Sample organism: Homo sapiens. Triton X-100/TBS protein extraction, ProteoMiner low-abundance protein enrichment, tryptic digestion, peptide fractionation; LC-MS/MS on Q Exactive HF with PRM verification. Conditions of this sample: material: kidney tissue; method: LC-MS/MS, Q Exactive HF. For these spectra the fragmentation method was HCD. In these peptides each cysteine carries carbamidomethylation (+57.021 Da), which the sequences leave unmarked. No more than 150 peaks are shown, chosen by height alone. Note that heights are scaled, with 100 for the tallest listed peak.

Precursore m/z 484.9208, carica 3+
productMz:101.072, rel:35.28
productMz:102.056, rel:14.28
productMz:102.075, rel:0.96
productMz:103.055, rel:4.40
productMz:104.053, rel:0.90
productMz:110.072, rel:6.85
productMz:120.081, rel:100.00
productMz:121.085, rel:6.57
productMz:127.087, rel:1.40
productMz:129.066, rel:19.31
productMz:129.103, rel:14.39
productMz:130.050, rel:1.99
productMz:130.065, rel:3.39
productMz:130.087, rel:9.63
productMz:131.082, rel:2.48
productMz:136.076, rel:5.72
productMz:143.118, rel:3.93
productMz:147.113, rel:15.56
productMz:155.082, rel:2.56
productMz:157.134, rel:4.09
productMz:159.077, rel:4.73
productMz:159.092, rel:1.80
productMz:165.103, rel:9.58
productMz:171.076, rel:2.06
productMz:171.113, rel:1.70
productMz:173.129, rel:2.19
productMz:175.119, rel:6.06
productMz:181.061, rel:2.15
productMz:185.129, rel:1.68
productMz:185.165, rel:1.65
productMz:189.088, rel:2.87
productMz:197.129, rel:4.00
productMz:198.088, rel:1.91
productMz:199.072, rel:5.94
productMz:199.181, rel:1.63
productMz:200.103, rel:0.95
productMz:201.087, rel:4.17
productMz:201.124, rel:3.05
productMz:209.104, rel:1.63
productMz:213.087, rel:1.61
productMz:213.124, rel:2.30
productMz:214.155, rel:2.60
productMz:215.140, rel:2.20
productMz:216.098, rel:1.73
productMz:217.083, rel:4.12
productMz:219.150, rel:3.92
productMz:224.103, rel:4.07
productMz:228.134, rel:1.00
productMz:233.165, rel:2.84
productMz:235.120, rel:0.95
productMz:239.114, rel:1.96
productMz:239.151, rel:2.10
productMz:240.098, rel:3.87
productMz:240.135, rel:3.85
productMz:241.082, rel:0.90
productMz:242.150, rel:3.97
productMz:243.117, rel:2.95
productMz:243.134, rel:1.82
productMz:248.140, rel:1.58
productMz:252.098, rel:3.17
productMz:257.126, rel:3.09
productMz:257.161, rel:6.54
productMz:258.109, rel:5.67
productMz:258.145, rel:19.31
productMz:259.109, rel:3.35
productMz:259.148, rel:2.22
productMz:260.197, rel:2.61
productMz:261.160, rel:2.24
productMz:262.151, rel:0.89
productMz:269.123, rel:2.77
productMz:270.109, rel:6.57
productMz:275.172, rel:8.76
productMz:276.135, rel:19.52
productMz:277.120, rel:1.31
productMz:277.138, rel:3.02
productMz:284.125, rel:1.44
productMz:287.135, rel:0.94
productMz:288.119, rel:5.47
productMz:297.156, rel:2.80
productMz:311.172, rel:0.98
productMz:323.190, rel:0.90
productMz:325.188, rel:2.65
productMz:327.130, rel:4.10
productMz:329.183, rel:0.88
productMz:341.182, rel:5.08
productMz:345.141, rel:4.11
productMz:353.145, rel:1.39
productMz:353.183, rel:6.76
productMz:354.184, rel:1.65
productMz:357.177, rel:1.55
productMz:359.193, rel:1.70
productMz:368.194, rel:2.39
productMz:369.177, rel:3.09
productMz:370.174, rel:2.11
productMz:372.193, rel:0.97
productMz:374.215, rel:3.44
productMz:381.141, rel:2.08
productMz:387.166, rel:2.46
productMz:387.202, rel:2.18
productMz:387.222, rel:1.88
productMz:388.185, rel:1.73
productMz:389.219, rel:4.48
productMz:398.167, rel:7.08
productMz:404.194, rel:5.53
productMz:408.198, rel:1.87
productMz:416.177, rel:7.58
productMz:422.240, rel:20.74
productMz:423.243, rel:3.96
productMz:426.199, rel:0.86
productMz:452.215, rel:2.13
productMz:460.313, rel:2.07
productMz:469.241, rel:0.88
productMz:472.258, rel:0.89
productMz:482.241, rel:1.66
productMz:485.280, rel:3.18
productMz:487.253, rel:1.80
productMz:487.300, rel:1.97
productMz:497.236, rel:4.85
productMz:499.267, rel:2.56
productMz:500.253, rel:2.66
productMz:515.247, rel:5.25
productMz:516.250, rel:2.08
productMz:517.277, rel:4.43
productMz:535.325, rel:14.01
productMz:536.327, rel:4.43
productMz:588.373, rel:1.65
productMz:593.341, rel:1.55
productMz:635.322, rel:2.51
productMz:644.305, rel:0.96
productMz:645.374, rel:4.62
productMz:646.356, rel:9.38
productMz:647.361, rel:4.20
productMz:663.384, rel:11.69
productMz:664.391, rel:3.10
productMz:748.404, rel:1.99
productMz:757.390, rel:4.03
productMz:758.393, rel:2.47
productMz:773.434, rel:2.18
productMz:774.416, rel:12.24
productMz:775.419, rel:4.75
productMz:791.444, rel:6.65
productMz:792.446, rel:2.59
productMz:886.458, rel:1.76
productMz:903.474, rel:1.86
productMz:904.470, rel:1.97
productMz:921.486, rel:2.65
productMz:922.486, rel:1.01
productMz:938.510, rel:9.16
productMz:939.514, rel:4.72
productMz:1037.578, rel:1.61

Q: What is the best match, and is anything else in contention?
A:
1. GAESAVFQQLFQK, 99%

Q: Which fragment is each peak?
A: y1 at 147.113, y2 at 275.172, y3 at 422.240, y4 at 535.325, y5 at 663.384, y6 at 791.444, y7 at 938.510, y8 at 1037.578, b2 at 129.066, b3 at 258.109, b4 at 345.141, b5 at 416.177, b6 at 515.247, y1-H2O at 129.103, y1-NH3 at 130.087, y2-H2O at 257.161, y2-NH3 at 258.145, y5-NH3 at 646.356, y6-NH3 at 774.416, y7-NH3 at 921.486, b3-H2O at 240.098, b4-H2O at 327.130, b5-H2O at 398.167, b6-H2O at 497.236, b7-H2O at 644.305, a2 at 101.072, a5 at 388.185, a6 at 487.253, int SA-CO at 131.082, int AV-CO at 143.118, int SA at 159.077, int AV at 171.113, int ES-CO at 189.088, int ES-H2O at 199.072, int AE at 201.087, int QL-CO at 214.155, int ES at 217.083, int LF-CO at 233.165, int QL at 242.150, int FQ-CO at 248.140, int QQ at 257.126, int LF at 261.160, int AES-H2O at 270.109, int FQ at 276.135, int AES at 288.119, int QLF at 389.219, int FQQ at 404.194, int FQQL at 517.277, immonium E at 102.056, immonium F at 120.081, a2 M+1 at 102.075, immonium F M+1 at 121.085, y2-NH3 M+1 at 259.148, int FQ M+1 at 277.138, y3 M+1 at 423.243, b6 M+1 at 516.250, y4 M+1 at 536.327, y5-NH3 M+1 at 647.361, y5 M+1 at 664.391, y6-NH3 M+1 at 775.419, y6 M+1 at 792.446, y7-NH3 M+1 at 922.486, y7 M+1 at 939.514

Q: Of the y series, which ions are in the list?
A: y1, y2, y3, y4, y5, y6, y7 and y8.

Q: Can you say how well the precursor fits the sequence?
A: -0.2 ppm, based on a calculated m/z of 484.9209.